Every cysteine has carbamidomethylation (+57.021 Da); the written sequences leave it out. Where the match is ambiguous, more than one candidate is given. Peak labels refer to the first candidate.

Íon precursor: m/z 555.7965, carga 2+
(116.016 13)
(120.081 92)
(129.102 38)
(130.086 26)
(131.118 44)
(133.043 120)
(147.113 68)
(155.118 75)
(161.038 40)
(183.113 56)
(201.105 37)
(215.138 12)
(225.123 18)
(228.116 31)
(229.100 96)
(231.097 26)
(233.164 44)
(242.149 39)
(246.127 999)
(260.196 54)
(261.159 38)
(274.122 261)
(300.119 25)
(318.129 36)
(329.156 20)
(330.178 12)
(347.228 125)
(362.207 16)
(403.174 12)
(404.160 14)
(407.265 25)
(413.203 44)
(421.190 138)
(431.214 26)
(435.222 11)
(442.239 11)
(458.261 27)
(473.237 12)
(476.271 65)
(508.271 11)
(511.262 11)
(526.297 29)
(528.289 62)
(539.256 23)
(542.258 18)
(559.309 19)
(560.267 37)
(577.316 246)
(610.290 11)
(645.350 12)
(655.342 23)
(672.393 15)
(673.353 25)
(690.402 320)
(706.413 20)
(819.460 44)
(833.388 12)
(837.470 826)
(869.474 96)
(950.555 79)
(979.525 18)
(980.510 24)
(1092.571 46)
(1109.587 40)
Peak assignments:
  147.113 y1
  260.196 y2
  347.228 y3
  476.271 y4
  577.316 y5
  690.402 y6
  837.470 y7
  950.555 y8
  274.122 b2
  421.190 b3
  129.102 y1-H2O
  130.086 y1-NH3
  458.261 y4-H2O
  559.309 y5-H2O
  672.393 y6-H2O
  819.460 y7-H2O
  833.388 b7-H2O
  133.043 a1
  246.127 a2
  215.138 internal LT
  231.097 internal TE
  233.164 internal LF-CO
  261.159 internal LF
  300.119 internal TES-H2O
  318.129 internal TES
  362.207 internal FLT
  431.214 internal LTES
  120.081 immonium F
Best candidate: CLFLTESLK
Posterior probability: 0.99
Next best: -
Formula: C50H83N11O15S; Calculated monoisotopic mass: 1109.5791 Da; Precursor mass error: -0.6 ppm; Matched intensity: 77%; Bonds covered: 8 of 8

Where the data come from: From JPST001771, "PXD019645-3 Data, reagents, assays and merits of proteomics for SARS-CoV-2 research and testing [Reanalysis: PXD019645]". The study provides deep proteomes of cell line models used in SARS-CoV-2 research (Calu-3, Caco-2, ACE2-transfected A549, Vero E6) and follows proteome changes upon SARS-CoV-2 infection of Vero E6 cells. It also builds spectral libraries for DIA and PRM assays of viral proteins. Sample conditions: material: cells. Protease used: trypsin. The mass spectrometer used for acquisition was Orbitrap Fusion Lumos.